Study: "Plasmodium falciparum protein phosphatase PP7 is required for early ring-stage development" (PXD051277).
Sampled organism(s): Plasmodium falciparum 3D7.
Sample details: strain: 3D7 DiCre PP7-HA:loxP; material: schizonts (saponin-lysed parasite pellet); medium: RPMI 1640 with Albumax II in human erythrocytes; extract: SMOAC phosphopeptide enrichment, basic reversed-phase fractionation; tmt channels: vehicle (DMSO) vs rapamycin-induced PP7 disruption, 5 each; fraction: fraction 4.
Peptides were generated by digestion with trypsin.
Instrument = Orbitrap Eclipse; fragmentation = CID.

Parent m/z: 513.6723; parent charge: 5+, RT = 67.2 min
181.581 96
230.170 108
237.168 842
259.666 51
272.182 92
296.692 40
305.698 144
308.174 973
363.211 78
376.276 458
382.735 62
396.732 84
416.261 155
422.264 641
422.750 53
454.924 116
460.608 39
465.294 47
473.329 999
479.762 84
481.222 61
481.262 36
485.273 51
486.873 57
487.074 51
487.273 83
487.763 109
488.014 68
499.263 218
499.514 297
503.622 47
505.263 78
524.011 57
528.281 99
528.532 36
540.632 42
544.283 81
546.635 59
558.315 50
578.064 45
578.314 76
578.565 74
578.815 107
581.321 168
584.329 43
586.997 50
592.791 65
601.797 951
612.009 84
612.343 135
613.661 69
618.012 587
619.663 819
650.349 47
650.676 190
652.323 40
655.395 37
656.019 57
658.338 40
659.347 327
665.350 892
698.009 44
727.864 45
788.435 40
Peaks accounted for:
m/z 376.276: y(1) +K[TMT6plex]
m/z 473.329: y(2) +P
m/z 237.168: y(2)^2
m/z 305.698: y(3)^2 +H
m/z 363.211: y(4)^2 +D
m/z 454.924: y(7)^3 +LK[TMT6plex]S[Phospho]
m/z 650.676: y(12)^3
m/z 308.174: b(3)^2 +[TMT6plex]-RND
m/z 479.762: b(6)^2 +TLE
m/z 544.283: b(7)^2 +E
m/z 601.797: b(8)^2 +D
m/z 658.338: b(9)^2 +L
m/z 558.315: b(10)^3 +K[TMT6plex]
m/z 652.323: b(12)^3 +S[Phospho]D
m/z 698.009: b(13)^3 +H
m/z 592.791: b(8)-H2O^2
m/z 230.170: intact tag
What it could be:
* [TMT6plex]-RNDTLEEDLK[TMT6plex]S[Phospho]DHPK[TMT6plex]: very high
Elemental formula: C98[13C]12H182N26[15N]3O38P; Precursor error: -0.0 ppm; Bonds covered: 10 of 14; Protein match: Uncharacterized protein (PF3D7_1445700, Q8IL16); Residues: 263-277; Residues the ladder does not order: R1-D3, T4-E6